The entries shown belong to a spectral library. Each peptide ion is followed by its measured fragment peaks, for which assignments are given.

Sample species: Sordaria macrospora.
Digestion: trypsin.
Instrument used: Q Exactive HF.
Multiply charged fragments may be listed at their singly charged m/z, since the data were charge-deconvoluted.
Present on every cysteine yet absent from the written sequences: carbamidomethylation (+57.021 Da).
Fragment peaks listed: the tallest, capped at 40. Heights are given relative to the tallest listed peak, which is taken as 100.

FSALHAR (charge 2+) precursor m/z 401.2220
{60.045, 3} (imm S)
{70.066, 8}
{72.082, 7}
{74.061, 6}
{84.045, 3}
{84.082, 5}
{86.097, 33} (imm L/I)
{102.056, 2}
{110.072, 10} (imm H)
{120.081, 100} (imm F)
{129.103, 7}
{130.087, 2}
{131.082, 3} (SA-CO internal)
{136.076, 9}
{147.113, 3}
{157.134, 4}
{159.077, 3} (SA internal)
{162.092, 10}
{175.119, 18} (y1)
{186.124, 3}
{189.103, 3}
{192.112, 16}
{207.113, 28} (a2)
{209.104, 7} (HA internal)
{217.098, 20} (b2-H2O)
{235.108, 10} (b2)
{246.157, 11} (y2)
{248.654, 12} (y4^2)
{283.178, 3}
{288.135, 13} (b3-H2O)
{306.148, 4} (b3)
{318.685, 2} (y6-H2O^2)
{322.188, 7} (ALH internal)
{366.189, 5} (y3-NH3)
{383.216, 32} (y3)
{429.281, 7}
{496.300, 24} (y4)
{567.338, 46} (y5)
{654.371, 59} (y6)
{801.441, 6} (p)
Certainty: 0.99

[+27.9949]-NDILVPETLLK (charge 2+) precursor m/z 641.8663
{120.081, 9}
{143.045, 8} (b1)
{147.113, 6} (y1)
{175.119, 12}
{199.181, 4} (IL-CO internal)
{215.139, 4} (TL internal)
{227.103, 9} (PE internal)
{227.176, 4} (IL internal)
{240.062, 10} (b2-H2O)
{258.073, 30} (b2)
{260.198, 5} (y2)
{297.155, 4}
{310.140, 9} (PET-H2O internal)
{325.151, 11}
{326.137, 6}
{328.151, 19} (PET internal)
{343.162, 39} (a3)
{353.147, 7} (b3-H2O)
{355.235, 4}
{371.157, 97} (b3)
{373.281, 5} (y3)
{413.240, 6}
{423.225, 9}
{441.236, 19} (PETL internal)
{474.330, 13} (y4)
{484.241, 23} (b4)
{512.314, 4}
{526.324, 11}
{536.311, 4}
{540.308, 4}
{554.318, 15} (PETLL internal)
{559.323, 9}
{625.402, 6}
{653.390, 5}
{682.421, 4} (y6-H2O)
{700.426, 100} (y6)
{706.360, 5}
{741.427, 6}
{799.495, 35} (y7)
{912.576, 34} (y8)
Certainty: 0.85

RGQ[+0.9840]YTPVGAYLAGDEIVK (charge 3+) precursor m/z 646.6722
{136.076, 55} (imm Y)
{147.113, 28} (y1)
{175.120, 15}
{187.072, 10} (GQ[+0.9840] internal)
{201.124, 12}
{215.139, 12} (EI-CO internal)
{234.146, 11}
{243.134, 11} (EI internal)
{246.182, 12} (y2)
{286.157, 16}
{300.156, 11}
{347.230, 24}
{476.274, 24}
{589.372, 14}
{606.302, 10}
{607.286, 18} (b5)
{660.358, 34} (y6)
{717.420, 12}
{720.395, 12}
{731.396, 55} (y7)
{800.461, 15}
{844.479, 28} (y8)
{860.430, 32} (b8)
{864.452, 32}
{903.474, 15} (a9)
{929.498, 12}
{930.487, 21}
{931.470, 47} (b9)
{989.541, 18} (y9-H2O)
{993.495, 25}
{1007.534, 10}
{1065.535, 16}
{1094.530, 37} (b10)
{1106.573, 15}
{1135.590, 11}
{1138.556, 20}
{1291.721, 100}
{1339.694, 16}
{1750.913, 13}
{2041.023, 17}
Certainty: 0.90